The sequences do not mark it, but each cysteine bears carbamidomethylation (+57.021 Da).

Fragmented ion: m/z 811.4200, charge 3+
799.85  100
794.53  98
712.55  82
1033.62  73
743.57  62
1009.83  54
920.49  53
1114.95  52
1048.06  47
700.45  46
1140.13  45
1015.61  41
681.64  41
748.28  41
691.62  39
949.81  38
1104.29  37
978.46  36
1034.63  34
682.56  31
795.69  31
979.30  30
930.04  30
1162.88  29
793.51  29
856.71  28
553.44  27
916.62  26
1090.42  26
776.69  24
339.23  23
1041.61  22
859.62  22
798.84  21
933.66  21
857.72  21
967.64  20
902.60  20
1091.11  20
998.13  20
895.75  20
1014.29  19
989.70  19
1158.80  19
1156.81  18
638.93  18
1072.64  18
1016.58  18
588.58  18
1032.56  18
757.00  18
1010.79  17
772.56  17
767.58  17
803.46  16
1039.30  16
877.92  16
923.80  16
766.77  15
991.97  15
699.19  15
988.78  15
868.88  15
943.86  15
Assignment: VSFTDEQLIENFNTLQDVLAK[Label:13C(6)15N(2)]
Estimated probability: 99%
Elemental formula: C102[13C]6H170N24[15N]2O37; Theoretical neutral mass: 2431.2362 Da; Precursor error: +0.8 ppm; Protein: Large ribosomal subunit protein uL1 (rplA, A6QEJ0); Protein positions: 178-198; Species: Staphylococcus aureus; Precursor neutral mass: 2431.238 Da; Order taken from the database: V1-E6, Q7-L8, A20-K21
Assigned peaks:
339.23 y3
553.44 y5
638.93 b11++
681.64 y6
700.45 y12++
712.55 b12++
757.00 y13++
776.69 y7-H2O
794.53 y7
795.69 y7 isotope
877.92 y15++
895.75 y8
902.60 b8-H2O
920.49 b8
998.13 b17++
1009.83 y9
1010.79 y9 isotope
1015.61 b9-H2O
1016.58 b9-H2O isotope
1033.62 b9
1034.63 b9 isotope
1104.29 b19++
1156.81 y10
1162.88 b10

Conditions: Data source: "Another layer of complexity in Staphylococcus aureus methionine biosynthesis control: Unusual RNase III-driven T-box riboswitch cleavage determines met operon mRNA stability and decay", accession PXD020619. The sample was sourced from Staphylococcus aureus subsp. aureus str. Newman. Protease: trypsin. The fragments were produced by CID. Low-resolution MS/MS; allow 0.5 m/z on fragment masses.